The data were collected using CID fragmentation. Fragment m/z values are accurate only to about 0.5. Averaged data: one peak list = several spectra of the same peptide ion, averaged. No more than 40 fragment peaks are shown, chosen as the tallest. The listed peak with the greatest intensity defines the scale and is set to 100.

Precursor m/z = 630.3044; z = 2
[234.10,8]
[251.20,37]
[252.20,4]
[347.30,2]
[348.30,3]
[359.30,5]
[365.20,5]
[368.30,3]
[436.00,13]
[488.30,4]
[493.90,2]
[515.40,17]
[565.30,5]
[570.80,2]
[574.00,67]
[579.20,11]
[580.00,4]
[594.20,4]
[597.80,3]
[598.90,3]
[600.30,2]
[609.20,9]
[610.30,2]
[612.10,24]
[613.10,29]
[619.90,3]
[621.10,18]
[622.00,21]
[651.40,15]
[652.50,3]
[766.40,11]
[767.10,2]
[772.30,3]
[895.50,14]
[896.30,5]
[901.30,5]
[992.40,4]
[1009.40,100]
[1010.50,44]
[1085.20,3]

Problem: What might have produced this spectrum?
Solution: IHNEDYELAR
Assignment confidence: 99%

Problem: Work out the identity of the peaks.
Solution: 234.10: b2-NH3+ | 251.20: b2+ | 347.30: b3-H2O+ | 348.30: b3-NH3+ | 359.30: y3+ | 365.20: b3+ | 488.30: y4+ | 574.00: y9++ | 609.20: b5+ | 610.30: b5+ iso1 | 621.10: p-H2O++ | 651.40: y5+ | 652.50: y5+ iso1 | 766.40: y6+ | 772.30: b6+ | 895.50: y7+ | 901.30: b7+ | 992.40: y8-NH3+ | 1009.40: y8+ | 1010.50: y8+ iso1

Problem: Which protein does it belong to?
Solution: Transcription elongation factor spt6 (spt6, Q09915), residues 940 to 949.

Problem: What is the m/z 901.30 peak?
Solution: Ion b7+ is the peak at m/z 901.30: the first 7 residues (IHNEDYE), charge 1+.

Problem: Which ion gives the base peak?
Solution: The signal at m/z 1009.40 is annotated y8+: the last 8 residues (NEDYELAR), charge 1+.

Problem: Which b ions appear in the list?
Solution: b2, b3, b5, b6 and b7.